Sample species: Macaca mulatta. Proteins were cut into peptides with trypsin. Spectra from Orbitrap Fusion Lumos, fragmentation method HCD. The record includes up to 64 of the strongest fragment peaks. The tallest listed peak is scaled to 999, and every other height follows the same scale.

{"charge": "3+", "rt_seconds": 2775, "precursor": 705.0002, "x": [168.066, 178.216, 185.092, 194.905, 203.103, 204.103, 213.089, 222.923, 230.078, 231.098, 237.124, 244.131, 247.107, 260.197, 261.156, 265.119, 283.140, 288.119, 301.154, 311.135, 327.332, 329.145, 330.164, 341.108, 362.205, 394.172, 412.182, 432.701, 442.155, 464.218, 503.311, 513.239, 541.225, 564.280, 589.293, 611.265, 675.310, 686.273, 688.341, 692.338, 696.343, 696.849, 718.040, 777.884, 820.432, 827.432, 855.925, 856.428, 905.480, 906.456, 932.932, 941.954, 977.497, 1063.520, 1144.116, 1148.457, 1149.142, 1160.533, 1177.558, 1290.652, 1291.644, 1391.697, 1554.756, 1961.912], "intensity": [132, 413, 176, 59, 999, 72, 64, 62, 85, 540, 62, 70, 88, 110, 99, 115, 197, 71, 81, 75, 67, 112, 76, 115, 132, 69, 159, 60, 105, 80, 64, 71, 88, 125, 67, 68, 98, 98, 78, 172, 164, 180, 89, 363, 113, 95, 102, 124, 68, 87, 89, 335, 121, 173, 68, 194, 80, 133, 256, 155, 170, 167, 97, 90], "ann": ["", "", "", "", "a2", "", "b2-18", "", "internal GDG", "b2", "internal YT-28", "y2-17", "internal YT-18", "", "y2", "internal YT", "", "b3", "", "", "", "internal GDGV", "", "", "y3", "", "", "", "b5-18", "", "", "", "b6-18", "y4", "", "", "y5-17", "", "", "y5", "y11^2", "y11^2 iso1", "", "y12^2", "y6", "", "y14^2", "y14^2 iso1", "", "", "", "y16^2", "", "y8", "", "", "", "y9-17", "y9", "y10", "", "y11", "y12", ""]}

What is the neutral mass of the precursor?
The value is 2111.979 Da, the product of (m/z − 1.00728) and 3.

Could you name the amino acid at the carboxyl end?
Lysine, written K.

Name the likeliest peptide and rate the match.
TEGDGVYTLNNEKQW[Oxidation]TNK
Estimated probability: 90%
Runners-up: none close